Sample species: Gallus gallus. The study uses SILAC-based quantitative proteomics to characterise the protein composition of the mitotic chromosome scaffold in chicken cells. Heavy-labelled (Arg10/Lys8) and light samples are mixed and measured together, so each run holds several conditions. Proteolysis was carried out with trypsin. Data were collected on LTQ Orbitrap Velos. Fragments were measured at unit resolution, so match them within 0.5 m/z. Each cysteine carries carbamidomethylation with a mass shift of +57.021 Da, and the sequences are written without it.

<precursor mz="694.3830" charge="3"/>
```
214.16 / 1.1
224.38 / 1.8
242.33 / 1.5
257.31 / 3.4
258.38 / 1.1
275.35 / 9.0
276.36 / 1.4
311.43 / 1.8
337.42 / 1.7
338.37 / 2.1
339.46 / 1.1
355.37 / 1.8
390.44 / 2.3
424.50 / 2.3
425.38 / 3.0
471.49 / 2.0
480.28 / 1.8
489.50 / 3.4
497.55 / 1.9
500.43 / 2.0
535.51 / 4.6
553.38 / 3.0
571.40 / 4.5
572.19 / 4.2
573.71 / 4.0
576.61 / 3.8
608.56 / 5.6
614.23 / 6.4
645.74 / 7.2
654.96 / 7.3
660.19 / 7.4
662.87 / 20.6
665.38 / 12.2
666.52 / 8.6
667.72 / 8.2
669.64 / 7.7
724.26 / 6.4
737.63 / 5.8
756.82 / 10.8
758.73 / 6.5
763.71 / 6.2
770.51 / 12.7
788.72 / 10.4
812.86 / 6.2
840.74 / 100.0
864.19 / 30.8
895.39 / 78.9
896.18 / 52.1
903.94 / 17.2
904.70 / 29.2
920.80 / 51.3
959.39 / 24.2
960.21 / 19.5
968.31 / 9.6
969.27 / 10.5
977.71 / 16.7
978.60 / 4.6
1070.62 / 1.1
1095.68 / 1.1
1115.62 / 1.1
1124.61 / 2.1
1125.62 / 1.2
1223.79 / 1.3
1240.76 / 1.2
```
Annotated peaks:
* 275.35 = y2 +KK
* 489.50 = y4 +VD
* 969.27 = y8
* 1070.62 = y9 +T
* 571.40 = y10(2+) +A
* 756.82 = y13(2+) +LKE
* 864.19 = y15(2+) +SQ
* 920.80 = y16(2+) +L
* 614.23 = y16(3+)
* 1240.76 = b11
* 903.94 = b16(2+)
* 257.31 = y2-H2O
* 1124.61 = y10-NH3
* 425.38 = b4-NH3
* 553.38 = b5-NH3
* 665.38 = b6-H2O
* 788.72 = b14-NH3(2+)
* 895.39 = b16-H2O(2+) or b16-NH3(2+)
* 959.39 = b17-H2O(2+) or b17-NH3(2+)
* 968.31 = b17(2+) or y17-H2O(2+)
* 1125.62 = y10-NH3+i
Likeliest peptide: QILSQLKEATQSHQVDKK
Confidence in the match: confident, 99%
Mods: none
Calculated mass: 2080.1277 Da
Error: -0.2 ppm
Cleavages seen: 9 of 17
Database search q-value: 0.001
Protein match: ATPase family, AAA domain containing 5 (ATAD5, A0A8V1ADY7)
Neutral mass: 2080.127 Da
Residues the ladder does not order: Q1-I2, S4-Q5, L6-E8, S12-Q14, V15-D16